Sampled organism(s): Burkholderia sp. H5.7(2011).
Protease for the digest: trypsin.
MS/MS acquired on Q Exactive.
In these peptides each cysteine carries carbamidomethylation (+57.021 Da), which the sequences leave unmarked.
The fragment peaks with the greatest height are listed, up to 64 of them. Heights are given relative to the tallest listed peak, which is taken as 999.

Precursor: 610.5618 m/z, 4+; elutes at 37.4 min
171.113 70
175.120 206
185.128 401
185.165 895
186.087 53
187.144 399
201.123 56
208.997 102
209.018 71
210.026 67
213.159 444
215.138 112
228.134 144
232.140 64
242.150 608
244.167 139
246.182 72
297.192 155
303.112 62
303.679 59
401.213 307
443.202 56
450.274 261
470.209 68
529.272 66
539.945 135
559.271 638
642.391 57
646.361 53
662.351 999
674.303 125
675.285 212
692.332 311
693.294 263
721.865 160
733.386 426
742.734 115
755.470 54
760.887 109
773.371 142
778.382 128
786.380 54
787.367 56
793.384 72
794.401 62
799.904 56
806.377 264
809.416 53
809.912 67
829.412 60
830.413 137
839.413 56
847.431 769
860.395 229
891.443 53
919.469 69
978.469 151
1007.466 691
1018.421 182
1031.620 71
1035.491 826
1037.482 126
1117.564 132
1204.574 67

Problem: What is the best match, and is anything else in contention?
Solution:
1. RGNDYSILSTKSPNLTYQPER: secure

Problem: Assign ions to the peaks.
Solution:
692.33	y5
401.21	y3
806.38	b7
693.29	b6
675.29	b6-H2O
175.12	y1
1117.56	y9
778.38	a7
760.89	y13²⁺
793.38	y6
919.47	b8
529.27	y4
443.20	b4
Likely co-fragmented peptide: IVFSVDPADEK (2+), giving b2 213.16, y5 559.27, y6 674.30, y7 773.37, y8 860.40, y9 1007.47